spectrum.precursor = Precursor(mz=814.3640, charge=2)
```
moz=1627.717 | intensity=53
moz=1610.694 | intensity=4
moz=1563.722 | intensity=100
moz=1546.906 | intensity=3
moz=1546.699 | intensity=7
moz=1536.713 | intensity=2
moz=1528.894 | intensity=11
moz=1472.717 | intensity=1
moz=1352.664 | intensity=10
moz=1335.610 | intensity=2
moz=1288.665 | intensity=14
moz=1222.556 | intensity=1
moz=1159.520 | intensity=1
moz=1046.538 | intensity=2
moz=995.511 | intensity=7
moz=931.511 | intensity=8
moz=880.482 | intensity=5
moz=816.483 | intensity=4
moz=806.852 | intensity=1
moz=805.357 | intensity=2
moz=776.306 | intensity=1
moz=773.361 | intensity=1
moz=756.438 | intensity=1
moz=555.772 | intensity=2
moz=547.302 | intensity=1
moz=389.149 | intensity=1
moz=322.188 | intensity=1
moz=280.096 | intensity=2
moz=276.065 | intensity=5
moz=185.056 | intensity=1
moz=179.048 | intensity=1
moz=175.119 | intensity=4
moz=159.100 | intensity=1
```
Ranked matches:
  C(+57.02)DIEDDRLAAM(+15.99)FR | 99%
Mods: carbamidomethylation on C1 and oxidation on M11
Formula: C66H106N20O24S2
Calculated mass: 1626.7130 Da
Mass error: +0.3 ppm
Bond coverage: 7 of 12
Observed mass: 1626.713 Da
Fragment matches: [(175.12, "y1"), (322.19, "y2"), (880.48, "y7"), (995.51, "y8"), (555.77, "y9++"), (1352.66, "y11"), (276.07, "b2"), (389.15, "b3"), (547.30, "y5-CH4SO"), (816.48, "y7-CH4SO"), (931.51, "y8-CH4SO"), (1046.54, "y9-CH4SO"), (1222.56, "y10-NH3"), (1288.67, "y11-CH4SO"), (805.36, "precursor-H2O++"), (1627.72, "precursor")]

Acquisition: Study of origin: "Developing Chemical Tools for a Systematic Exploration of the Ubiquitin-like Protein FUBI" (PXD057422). Sample organism: Homo sapiens. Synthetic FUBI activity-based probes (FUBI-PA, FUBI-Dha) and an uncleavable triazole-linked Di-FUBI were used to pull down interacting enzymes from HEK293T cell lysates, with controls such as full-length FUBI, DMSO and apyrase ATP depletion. Sample conditions: strain: HEK293T; material: cell lysate pulldown; extract: neutravidin affinity pulldown. Digested with trypsin. Spectra were acquired on Orbitrap Exploris 480. Multiply charged fragments may be listed at their singly charged m/z, since the data were charge-deconvoluted.